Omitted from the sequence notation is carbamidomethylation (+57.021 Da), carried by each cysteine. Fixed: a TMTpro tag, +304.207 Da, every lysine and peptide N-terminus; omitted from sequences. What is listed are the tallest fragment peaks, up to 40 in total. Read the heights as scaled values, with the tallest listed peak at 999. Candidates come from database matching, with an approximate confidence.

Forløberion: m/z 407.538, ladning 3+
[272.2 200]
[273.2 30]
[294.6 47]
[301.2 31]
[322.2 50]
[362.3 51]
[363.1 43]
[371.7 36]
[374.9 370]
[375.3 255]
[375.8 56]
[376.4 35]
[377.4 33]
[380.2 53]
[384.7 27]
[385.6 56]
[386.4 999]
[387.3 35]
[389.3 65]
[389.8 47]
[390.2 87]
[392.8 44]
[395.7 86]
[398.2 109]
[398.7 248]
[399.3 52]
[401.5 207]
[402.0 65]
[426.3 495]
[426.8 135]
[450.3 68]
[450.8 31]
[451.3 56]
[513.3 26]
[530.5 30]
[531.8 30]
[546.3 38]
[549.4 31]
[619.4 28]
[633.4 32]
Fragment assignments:
322.2 y2
362.3 b1
546.3 b3
633.4 b4
Best match: GPSSHEM[Oxidation]R [strong, 90%]
Modifications: oxidation on M7
Calculated mass: 1219.5940 Da
Explained intensity: 4%
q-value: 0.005
Species: Homo sapiens

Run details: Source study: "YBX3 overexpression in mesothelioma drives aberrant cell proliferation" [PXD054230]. Species: Homo sapiens. Conditions of this sample: material: cultured cells; extract: OOPS interface (RNA-bound proteins); mixed conditions: mesothelioma patient-derived cell lines 7T, 8T, 13T and healthy primary control cells. enzyme=trypsin. Peptides were fragmented with CID and the spectra were recorded on Orbitrap Fusion Lumos. MS2 resolution: low (0.5 m/z tolerance).